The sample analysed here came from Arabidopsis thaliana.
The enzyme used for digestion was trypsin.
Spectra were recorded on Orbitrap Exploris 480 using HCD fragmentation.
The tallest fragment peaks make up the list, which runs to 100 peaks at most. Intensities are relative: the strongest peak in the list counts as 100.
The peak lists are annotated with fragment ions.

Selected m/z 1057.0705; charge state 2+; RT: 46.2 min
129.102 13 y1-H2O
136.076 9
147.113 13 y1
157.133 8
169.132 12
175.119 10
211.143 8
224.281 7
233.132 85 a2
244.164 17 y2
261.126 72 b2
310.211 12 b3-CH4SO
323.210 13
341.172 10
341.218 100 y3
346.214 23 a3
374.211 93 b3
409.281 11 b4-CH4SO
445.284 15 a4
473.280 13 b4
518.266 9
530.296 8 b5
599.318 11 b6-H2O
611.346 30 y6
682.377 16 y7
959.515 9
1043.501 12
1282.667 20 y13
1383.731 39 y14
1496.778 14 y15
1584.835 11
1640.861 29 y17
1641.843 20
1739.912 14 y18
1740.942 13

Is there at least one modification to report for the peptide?
Yes, it bears oxidation on M1.

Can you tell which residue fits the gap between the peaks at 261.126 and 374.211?
Taking the difference yields 113.085, in agreement with leucine or isoleucine (L/I), residue mass 113.084.

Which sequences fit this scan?
M(+15.99)IIVGSITGNTNTLAGNVPPK [secure]